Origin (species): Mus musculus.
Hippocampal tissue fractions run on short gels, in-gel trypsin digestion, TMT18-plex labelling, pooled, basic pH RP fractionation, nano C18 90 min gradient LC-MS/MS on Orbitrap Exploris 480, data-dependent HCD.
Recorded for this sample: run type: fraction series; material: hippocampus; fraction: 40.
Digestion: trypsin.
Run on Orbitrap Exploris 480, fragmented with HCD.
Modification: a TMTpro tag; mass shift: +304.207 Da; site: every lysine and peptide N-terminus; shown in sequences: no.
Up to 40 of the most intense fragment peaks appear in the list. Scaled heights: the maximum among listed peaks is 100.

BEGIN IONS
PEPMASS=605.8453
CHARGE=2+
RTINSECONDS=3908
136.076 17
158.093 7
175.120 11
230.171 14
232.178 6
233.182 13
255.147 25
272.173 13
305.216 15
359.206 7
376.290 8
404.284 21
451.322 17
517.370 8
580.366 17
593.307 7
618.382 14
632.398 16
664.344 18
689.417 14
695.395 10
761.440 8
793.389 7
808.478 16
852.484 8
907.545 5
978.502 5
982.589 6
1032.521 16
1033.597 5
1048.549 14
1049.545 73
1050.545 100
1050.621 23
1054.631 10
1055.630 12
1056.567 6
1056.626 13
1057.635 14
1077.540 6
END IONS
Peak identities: 175.120 [y1], 272.173 [y2], 359.206 [y3], 593.307 [y5], 664.344 [y6], 793.389 [y7], 618.382 [b3], 689.417 [b4], 852.484 [b5], 158.093 [y1-NH3], 255.147 [y2-NH3], 136.076 [imm. Y], 305.216 [whole tag]
Peptide: LEAAYSPR, secure
Modified residues: only the fixed ones
Formula: C48[13C]7H88N12[15N]2O16
Calculated mass: 1209.6678 Da
Precursor error: +6.8 ppm
Share of listed intensity explained: 26%
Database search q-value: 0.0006
Source protein: Small subunit processome component 20 homolog (Utp20, Q5XG71)
Protein positions: 2635-2642
Taxon: Mus musculus
Observed mass: 1209.676 Da